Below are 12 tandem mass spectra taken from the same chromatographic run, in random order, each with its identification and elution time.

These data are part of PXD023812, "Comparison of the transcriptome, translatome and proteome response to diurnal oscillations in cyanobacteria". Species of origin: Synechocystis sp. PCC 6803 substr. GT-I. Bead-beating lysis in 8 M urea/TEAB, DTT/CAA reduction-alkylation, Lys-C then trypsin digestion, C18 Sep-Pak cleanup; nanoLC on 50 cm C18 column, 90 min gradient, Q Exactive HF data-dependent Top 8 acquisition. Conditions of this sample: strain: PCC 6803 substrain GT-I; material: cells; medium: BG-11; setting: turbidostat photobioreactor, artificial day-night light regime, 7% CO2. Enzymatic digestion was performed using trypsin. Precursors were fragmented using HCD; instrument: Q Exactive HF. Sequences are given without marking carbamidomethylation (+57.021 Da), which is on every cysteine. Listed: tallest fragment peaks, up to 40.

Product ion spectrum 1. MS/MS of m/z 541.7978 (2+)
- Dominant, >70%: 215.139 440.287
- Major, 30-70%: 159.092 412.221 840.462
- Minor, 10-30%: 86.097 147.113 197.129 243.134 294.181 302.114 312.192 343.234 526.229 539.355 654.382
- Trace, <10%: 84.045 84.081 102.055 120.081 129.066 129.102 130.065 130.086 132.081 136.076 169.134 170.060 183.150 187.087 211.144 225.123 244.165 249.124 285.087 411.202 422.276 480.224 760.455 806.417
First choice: EIWDVPPVK 99%
Marked peaks: {"84.05": "E-H2O immonium", "84.08": "K-NH3 immonium", "86.10": "L/I immonium", "102.06": "a1", "129.10": "y1-H2O", "130.09": "y1-NH3", "147.11": "y1", "159.09": "W immonium", "169.13": "internal VP-CO", "197.13": "internal VP", "215.14": "a2", "225.12": "b2-H2O", "243.13": "b2", "294.18": "internal VPP", "302.11": "internal WD", "343.23": "y3", "411.20": "b3-H2O", "412.22": "y7-NH3++", "422.28": "y4-H2O", "440.29": "y4", "526.23": "b4-H2O", "539.36": "y5", "654.38": "y6", "840.46": "y7"}
Retention time: 45.6 min

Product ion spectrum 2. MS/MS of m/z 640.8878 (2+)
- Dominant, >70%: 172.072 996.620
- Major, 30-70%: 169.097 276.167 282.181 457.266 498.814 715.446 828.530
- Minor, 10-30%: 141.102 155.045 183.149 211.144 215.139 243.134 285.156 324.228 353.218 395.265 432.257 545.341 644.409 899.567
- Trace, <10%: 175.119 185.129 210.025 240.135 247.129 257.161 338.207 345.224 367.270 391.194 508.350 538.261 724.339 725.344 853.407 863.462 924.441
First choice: GNLPAIAVLSGIR 99%
Marked peaks: {"141.10": "internal PA-CO", "155.05": "b2-NH3", "169.10": "internal PA", "172.07": "b2", "175.12": "y1", "183.15": "internal LP-CO", "185.13": "internal AI", "211.14": "internal LP", "257.16": "a3", "282.18": "internal LPA", "285.16": "b3", "345.22": "y3", "353.22": "internal PAIA", "395.27": "internal LPAI", "432.26": "y4", "498.81": "y10++", "545.34": "y5", "644.41": "y6", "715.45": "y7", "828.53": "y8", "899.57": "y9", "996.62": "y10"}
Retention time: 55.8 min

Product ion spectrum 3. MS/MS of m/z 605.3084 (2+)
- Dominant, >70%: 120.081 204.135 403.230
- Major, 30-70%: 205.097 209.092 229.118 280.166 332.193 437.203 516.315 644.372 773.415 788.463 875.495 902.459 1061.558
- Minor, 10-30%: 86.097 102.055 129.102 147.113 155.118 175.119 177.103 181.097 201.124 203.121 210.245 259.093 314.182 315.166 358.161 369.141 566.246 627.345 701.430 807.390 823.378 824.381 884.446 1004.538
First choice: (-17.03)-QPVEEQIAQGK 99%
Marked peaks: {"86.10": "L/I immonium", "102.06": "E immonium", "129.10": "y1-H2O", "147.11": "y1", "181.10": "a2", "201.12": "internal VE-CO", "204.14": "y2", "209.09": "b2", "229.12": "internal VE", "259.09": "internal EE", "280.17": "a3", "314.18": "y3-H2O", "315.17": "y3-NH3", "332.19": "y3", "358.16": "internal VEE", "403.23": "y4", "437.20": "b4", "516.32": "y5", "566.25": "b5", "627.35": "y6-NH3", "644.37": "y6", "773.42": "y7", "807.39": "b7", "884.45": "y8-H2O", "902.46": "y8"}
Probably mixed in: FGESSTQALIR (2+, m/z 604.82): y1 175.12, b2 205.10, y6 701.43, y7 788.46, y8 875.50, y9 1004.54, y10 1061.56
Retention time: 36.1 min

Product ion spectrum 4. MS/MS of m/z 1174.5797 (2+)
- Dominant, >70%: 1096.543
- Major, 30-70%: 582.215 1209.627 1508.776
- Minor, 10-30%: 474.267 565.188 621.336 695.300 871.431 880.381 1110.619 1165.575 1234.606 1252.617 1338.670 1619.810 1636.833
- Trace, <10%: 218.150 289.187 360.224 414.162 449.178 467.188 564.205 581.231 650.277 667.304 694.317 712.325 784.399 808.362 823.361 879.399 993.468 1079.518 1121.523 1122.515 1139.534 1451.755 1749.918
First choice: QGPSNDIQGLELPQSYFNAAAK 99%
Marked peaks: {"218.15": "y2", "289.19": "y3", "360.22": "y4", "414.16": "internal PSND", "467.19": "b5-NH3", "474.27": "y5", "581.23": "b6-H2O", "582.22": "b6-NH3", "621.34": "y6", "694.32": "b7-H2O", "695.30": "b7-NH3", "712.33": "b7", "784.40": "y7", "823.36": "b8-NH3", "871.43": "y8", "879.40": "b9-H2O", "880.38": "b9-NH3", "993.47": "b10-NH3", "1079.52": "y10-NH3", "1096.54": "y10", "1121.52": "b11-H2O", "1122.52": "b11-NH3", "1139.53": "b11", "1165.58": "prec-H2O++", "1209.63": "y11", "1234.61": "b12-H2O", "1252.62": "b12", "1338.67": "y12", "1451.76": "y13", "1508.78": "y14", "1619.81": "y15-NH3", "1636.83": "y15", "1749.92": "y16"}
Retention time: 53.0 min

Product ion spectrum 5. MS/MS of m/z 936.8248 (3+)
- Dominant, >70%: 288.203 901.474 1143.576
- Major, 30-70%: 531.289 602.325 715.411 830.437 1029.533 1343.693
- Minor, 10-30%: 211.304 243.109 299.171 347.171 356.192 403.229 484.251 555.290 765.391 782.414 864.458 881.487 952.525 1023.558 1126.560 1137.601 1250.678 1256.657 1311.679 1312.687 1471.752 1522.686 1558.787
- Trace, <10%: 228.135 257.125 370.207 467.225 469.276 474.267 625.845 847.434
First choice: ANLGQANLVAANLSGASLNQADLAGADLR 99%
Marked peaks: {"228.14": "internal NL", "243.11": "internal NQ", "257.13": "internal GQA", "288.20": "y2", "299.17": "b3", "356.19": "b4", "370.21": "internal LGQA", "403.23": "y3", "467.23": "b5-NH3", "474.27": "y4", "484.25": "b5", "531.29": "y5", "555.29": "b6", "602.33": "y6", "715.41": "y7", "765.39": "b8-NH3", "782.41": "b8", "830.44": "y8", "864.46": "b9-NH3", "881.49": "b9", "901.47": "y9", "952.53": "b10", "1023.56": "b11", "1029.53": "y10", "1137.60": "b12", "1143.58": "y11", "1250.68": "b13", "1256.66": "y12", "1343.69": "y13", "1471.75": "y15", "1558.79": "y16"}
Retention time: 55.4 min

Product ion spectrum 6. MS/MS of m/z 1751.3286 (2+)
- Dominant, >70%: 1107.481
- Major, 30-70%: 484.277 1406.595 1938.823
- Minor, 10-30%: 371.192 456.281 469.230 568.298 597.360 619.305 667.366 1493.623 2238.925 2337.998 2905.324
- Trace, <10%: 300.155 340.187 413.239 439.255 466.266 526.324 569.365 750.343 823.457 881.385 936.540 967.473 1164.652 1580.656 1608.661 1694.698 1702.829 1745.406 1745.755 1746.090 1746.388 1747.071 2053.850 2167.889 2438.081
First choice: ALADLLPEIEVVANDPFNSSPSDPEMMSEEVR 99%
Marked peaks: {"300.16": "internal LAD", "340.19": "internal LPE", "371.19": "b4", "413.24": "internal LADL", "439.26": "internal DLLP", "456.28": "a5", "466.27": "b5-H2O", "469.23": "internal PEIE", "484.28": "b5", "568.30": "internal PEIEV", "569.37": "a6", "597.36": "b6", "619.31": "y5", "667.37": "internal PEIEVV", "750.34": "y6", "823.46": "b8", "881.39": "y7", "936.54": "b9", "1107.48": "y9", "1164.65": "b11", "1406.60": "y12", "1493.62": "y13", "1580.66": "y14", "1694.70": "y15", "1938.82": "y17", "2053.85": "y18", "2167.89": "y19", "2238.93": "y20", "2338.00": "y21"}
Retention time: 74.3 min

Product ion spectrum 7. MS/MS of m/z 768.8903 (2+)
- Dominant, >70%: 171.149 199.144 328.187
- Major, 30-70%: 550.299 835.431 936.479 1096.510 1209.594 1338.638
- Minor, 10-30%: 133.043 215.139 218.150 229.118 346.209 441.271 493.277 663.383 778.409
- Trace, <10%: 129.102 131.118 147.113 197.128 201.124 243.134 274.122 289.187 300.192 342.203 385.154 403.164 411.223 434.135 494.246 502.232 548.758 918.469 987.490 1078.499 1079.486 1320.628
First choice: VVELCTGDLGFGAAK 99%
Marked peaks: {"129.10": "y1-H2O", "133.04": "C(cam) immonium", "147.11": "y1", "171.15": "a2", "199.14": "b2", "201.12": "y2-NH3", "215.14": "internal EL-CO", "218.15": "y2", "229.12": "internal VE", "243.13": "internal EL", "274.12": "internal LC", "289.19": "y3", "300.19": "a3", "328.19": "b3", "342.20": "internal VEL", "346.21": "y4", "385.15": "internal ELC-H2O", "403.16": "internal ELC", "434.14": "internal CTGD", "441.27": "b4", "493.28": "y5", "502.23": "internal VELC", "548.76": "y11++", "550.30": "y6", "663.38": "y7", "778.41": "y8", "835.43": "y9", "918.47": "y10-H2O", "936.48": "y10", "987.49": "b9", "1078.50": "y11-H2O", "1079.49": "y11-NH3", "1096.51": "y11", "1209.59": "y12", "1320.63": "y13-H2O", "1338.64": "y13"}
Retention time: 47.3 min

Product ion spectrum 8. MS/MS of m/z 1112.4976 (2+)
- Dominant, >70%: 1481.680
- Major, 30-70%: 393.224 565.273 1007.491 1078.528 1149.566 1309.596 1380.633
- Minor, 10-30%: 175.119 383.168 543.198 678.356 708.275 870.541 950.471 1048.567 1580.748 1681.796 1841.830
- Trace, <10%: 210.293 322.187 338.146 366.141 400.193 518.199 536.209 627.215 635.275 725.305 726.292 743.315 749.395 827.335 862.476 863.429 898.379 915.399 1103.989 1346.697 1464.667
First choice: GPNNCTVTACAAGSNAIGDAFR 99%
Marked peaks: {"175.12": "y1", "322.19": "y2", "366.14": "b4-NH3", "383.17": "b4", "393.22": "y3", "543.20": "b5", "565.27": "y5", "627.22": "b6-NH3", "678.36": "y6", "725.31": "b7-H2O", "726.29": "b7-NH3", "743.32": "b7", "749.40": "y7", "827.34": "b8-NH3", "863.43": "y8", "898.38": "b9-NH3", "915.40": "b9", "950.47": "y9", "1007.49": "y10", "1078.53": "y11", "1103.99": "prec-NH3++", "1149.57": "y12", "1309.60": "y13", "1380.63": "y14", "1464.67": "y15-NH3", "1481.68": "y15", "1580.75": "y16", "1681.80": "y17", "1841.83": "y18"}
Retention time: 40.3 min

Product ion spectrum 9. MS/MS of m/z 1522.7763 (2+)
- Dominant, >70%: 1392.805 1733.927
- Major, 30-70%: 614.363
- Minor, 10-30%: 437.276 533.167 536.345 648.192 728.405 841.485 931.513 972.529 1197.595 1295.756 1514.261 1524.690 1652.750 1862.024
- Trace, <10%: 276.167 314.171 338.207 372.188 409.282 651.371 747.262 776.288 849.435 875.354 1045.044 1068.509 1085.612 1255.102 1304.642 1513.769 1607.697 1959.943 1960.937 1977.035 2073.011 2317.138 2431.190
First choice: (-17.03)-QLLVVDCEQDKPDEPPLIMINPQITR 99%
Marked peaks: {"276.17": "y2", "314.17": "internal VVD", "338.21": "b3", "372.19": "internal QDK", "409.28": "a4", "437.28": "b4", "533.17": "internal DCEQ", "536.35": "b5", "614.36": "y5", "651.37": "b6", "728.41": "y6", "841.49": "y7", "931.51": "y16++", "972.53": "y8", "1068.51": "b9", "1085.61": "y9", "1197.60": "y20++", "1255.10": "y21++", "1295.76": "y11", "1304.64": "y22++", "1392.81": "y12", "1513.77": "prec-H2O++", "1514.26": "prec-NH3++", "1652.75": "b14", "1733.93": "y15", "1862.02": "y16", "1959.94": "b17", "1960.94": "b17 M+1", "1977.04": "y17", "2073.01": "b18", "2317.14": "b20", "2431.19": "b21"}
Retention time: 67.6 min

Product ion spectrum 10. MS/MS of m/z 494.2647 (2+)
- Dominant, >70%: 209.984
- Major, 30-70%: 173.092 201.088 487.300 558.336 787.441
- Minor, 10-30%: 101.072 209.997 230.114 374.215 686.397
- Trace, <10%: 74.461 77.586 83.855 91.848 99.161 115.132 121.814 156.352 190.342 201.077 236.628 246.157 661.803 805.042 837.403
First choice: AETQALQAR 99%
Marked peaks: {"101.07": "Q immonium", "173.09": "a2", "201.09": "b2", "230.11": "internal TQ", "246.16": "y2", "374.22": "y3", "487.30": "y4", "558.34": "y5", "686.40": "y6", "787.44": "y7"}
Retention time: 18.6 min

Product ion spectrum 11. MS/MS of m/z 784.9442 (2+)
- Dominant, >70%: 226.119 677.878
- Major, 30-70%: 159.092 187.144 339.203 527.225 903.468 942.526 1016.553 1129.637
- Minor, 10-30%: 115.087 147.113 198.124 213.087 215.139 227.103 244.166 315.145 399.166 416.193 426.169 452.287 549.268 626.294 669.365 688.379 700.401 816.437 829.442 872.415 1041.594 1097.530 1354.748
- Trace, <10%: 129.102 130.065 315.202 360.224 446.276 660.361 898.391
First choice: TLPQLLSQGGQWLK 99%
Marked peaks: {"129.10": "y1-H2O", "147.11": "y1", "159.09": "W immonium", "187.14": "a2", "198.12": "internal PQ-CO", "215.14": "b2", "226.12": "internal PQ", "315.15": "internal QW", "339.20": "internal LPQ", "446.28": "y3", "452.29": "internal LPQL", "669.37": "y12-NH3++", "677.88": "y12++", "688.38": "y6", "816.44": "y7", "903.47": "y8", "1016.55": "y9", "1129.64": "y10", "1354.75": "y12"}
Retention time: 55.3 min

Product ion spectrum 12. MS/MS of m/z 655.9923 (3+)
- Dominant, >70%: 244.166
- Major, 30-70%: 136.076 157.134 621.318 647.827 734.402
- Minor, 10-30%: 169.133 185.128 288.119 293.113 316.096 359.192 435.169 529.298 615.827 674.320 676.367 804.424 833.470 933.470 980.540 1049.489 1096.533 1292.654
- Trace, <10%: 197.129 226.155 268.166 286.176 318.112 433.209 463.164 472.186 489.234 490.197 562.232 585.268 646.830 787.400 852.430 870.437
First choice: ALTADMAPVYEQFGLDPK 99%
Marked peaks: {"136.08": "Y immonium", "157.13": "a2", "169.13": "internal PV-CO", "185.13": "b2", "197.13": "internal PV", "226.16": "y2-H2O", "244.17": "y2", "268.17": "b3-H2O", "286.18": "b3", "288.12": "internal TAD", "293.11": "internal YE", "318.11": "internal ADM", "359.19": "y3", "433.21": "internal FGLD", "489.23": "internal PVYE", "529.30": "y5", "585.27": "b6-H2O", "646.83": "y11++", "674.32": "b7", "676.37": "y6", "787.40": "y7-NH3", "804.42": "y7", "852.43": "b9-H2O", "870.44": "b9", "933.47": "y8", "1096.53": "y9", "1292.65": "y11"}
Probably mixed in: QGM(+15.99)FVLPFMAR (2+, m/z 656.83): y5 621.32, y6 734.40, y7 833.47, y8 980.54
Retention time: 56.9 min